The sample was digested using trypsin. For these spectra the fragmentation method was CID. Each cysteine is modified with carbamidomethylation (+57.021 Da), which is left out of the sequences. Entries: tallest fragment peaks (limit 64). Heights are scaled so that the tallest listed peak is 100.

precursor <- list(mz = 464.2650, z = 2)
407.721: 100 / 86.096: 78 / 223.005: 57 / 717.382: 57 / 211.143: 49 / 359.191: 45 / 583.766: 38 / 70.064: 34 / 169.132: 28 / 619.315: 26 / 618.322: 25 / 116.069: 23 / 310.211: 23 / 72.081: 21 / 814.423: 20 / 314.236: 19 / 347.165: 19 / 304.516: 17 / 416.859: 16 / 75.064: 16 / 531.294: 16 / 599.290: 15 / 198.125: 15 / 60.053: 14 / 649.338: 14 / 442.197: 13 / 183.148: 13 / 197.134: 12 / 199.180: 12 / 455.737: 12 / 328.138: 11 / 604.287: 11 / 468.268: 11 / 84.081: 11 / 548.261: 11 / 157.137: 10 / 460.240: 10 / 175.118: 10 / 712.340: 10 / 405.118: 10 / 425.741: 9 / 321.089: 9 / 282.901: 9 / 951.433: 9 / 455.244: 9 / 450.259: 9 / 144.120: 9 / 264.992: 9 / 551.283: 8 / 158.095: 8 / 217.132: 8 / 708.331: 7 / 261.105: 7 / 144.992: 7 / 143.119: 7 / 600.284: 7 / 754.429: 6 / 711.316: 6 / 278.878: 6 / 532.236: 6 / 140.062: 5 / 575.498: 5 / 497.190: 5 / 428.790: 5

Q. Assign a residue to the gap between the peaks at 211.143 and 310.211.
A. Here the gap is 99.068, a match for valine (V) with its residue mass of 99.068.

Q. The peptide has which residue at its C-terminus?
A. R, arginine.

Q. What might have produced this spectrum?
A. {"IPVSAIGDR": 0.99}

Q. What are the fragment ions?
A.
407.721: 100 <y8 2+> / 86.096: 78 <Imm-L/I> / 223.005: 57 <?> / 717.382: 57 <y7> / 211.143: 49 <b2> / 359.191: 45 <y7 2+> / 583.766: 38 <?> / 70.064: 34 <Imm-P> / 169.132: 28 <?> / 619.315: 26 <?> / 618.322: 25 <y6> / 116.069: 23 <?> / 310.211: 23 <b3> / 72.081: 21 <Imm-V> / 814.423: 20 <y8> / 314.236: 19 <?> / 347.165: 19 <y3> / 304.516: 17 <?> / 416.859: 16 <?> / 75.064: 16 <?> / 531.294: 16 <y5> / 599.290: 15 <?> / 198.125: 15 <?> / 60.053: 14 <?> / 649.338: 14 <?> / 442.197: 13 <?> / 183.148: 13 <a2> / 197.134: 12 <?> / 199.180: 12 <?> / 455.737: 12 <?> / 328.138: 11 <?> / 604.287: 11 <?> / 468.268: 11 <?> / 84.081: 11 <?> / 548.261: 11 <?> / 157.137: 10 <?> / 460.240: 10 <y4> / 175.118: 10 <y1> / 712.340: 10 <?> / 405.118: 10 <?> / 425.741: 9 <?> / 321.089: 9 <?> / 282.901: 9 <?> / 951.433: 9 <?> / 455.244: 9 <?> / 450.259: 9 <?> / 144.120: 9 <?> / 264.992: 9 <?> / 551.283: 8 <?> / 158.095: 8 <y1-NH3> / 217.132: 8 <?> / 708.331: 7 <?> / 261.105: 7 <?> / 144.992: 7 <?> / 143.119: 7 <?> / 600.284: 7 <?> / 754.429: 6 <?> / 711.316: 6 <?> / 278.878: 6 <?> / 532.236: 6 <?> / 140.062: 5 <?> / 575.498: 5 <?> / 497.190: 5 <?> / 428.790: 5 <?>

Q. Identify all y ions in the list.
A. y1, y3, y4, y5, y6, y7 and y8.

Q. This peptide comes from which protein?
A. Glucan 1,4-alpha-maltohydrolase /alpha-glucosidase (amy4, I3R5J6), residues 194 to 202 (other genes whose proteins hold it: 1).

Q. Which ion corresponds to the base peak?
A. m/z 407.721 is due to y8 2+, that is, the last 8 residues (PVSAIGDR), charge 2+.